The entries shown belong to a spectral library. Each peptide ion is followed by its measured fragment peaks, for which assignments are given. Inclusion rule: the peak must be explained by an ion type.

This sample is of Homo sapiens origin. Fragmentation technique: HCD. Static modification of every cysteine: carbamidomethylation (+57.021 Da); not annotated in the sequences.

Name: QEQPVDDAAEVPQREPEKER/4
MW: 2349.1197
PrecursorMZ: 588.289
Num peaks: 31
169.134 110 int(PV-CO)
175.119 52 y1+
197.129 41 int(PV)
201.087 40 int(AE)
231.062 50 int(DD)
241.082 94 b2-NH3+
258.109 77 b2+
312.155 45 int(PVD)
368.157 96 b3-H2O+
369.140 80 b3-NH3+
386.168 90 b3+
390.208 103 y9+++
427.183 70 int(PVDD)
576.296 51 y9-NH3++
582.288 45 b5+
584.808 999 y9++
634.342 305 y10++
655.661 208 y17+++
658.353 52 y5+
689.857 41 y11-H2O++
690.357 44 y11-NH3++
698.863 411 y11++
734.382 366 y12++
769.899 139 y13++
794.332 87 b7-H2O+
812.345 80 b7+
827.414 124 y14++
865.364 56 b8-H2O+
883.378 49 b8+
884.927 365 y15++
934.464 70 y16++
ID confidence: secure, 99%